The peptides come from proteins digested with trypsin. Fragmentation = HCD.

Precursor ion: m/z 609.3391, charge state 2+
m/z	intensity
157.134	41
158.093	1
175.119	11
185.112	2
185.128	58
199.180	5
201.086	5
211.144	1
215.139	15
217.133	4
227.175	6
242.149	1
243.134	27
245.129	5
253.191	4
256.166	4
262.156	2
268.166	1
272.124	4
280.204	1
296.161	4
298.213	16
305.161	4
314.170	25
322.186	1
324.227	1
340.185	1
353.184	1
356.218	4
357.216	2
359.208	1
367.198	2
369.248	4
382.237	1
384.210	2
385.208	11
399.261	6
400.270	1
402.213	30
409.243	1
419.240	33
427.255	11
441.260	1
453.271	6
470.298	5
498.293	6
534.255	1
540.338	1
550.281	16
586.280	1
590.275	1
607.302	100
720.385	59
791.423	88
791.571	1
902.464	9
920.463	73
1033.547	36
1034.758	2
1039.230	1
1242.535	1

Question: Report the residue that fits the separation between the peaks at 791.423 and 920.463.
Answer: The match is glutamate (E): gap 129.040, residue mass 129.043.

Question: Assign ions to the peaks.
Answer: 175.12 -> y1 +R, 322.19 -> y2 +F, 419.24 -> y3 +P, 550.28 -> y4 +M, 607.30 -> y5 +G, 720.39 -> y6 +L, 791.42 -> y7 +A, 920.46 -> y8 +E, 1033.55 -> y9 +L, 185.13 -> b2 +AL, 298.21 -> b3 +L, 427.26 -> b4 +E, 498.29 -> b5 +A, 158.09 -> y1-17, 305.16 -> y2-17, 402.21 -> y3-17, 590.28 -> y5-17, 280.20 -> b3-18, 409.24 -> b4-18, 157.13 -> a2, 399.26 -> a4, 470.30 -> a5, 199.18 -> int. LL-28, 201.09 -> int. EA, 215.14 -> int. LE-28, 217.13 -> int. PF-28, 227.18 -> int. LL, 242.15 -> int. ALG, 243.13 -> int. LE, 245.13 -> int. PF, 296.16 -> int. LEA-18, 314.17 -> int. LEA, 356.22 -> int. LLE

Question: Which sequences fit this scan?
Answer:
1. ALLEALGMPFR [very strong, 99%]

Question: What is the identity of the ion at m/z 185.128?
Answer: The ion at m/z 185.128 is b2, corresponding to the first 2 residues (AL), charge 1+.

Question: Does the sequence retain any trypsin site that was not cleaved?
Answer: Missed cleavages: none.

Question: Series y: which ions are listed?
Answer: y1, y2, y3, y4, y5, y6, y7, y8 and y9.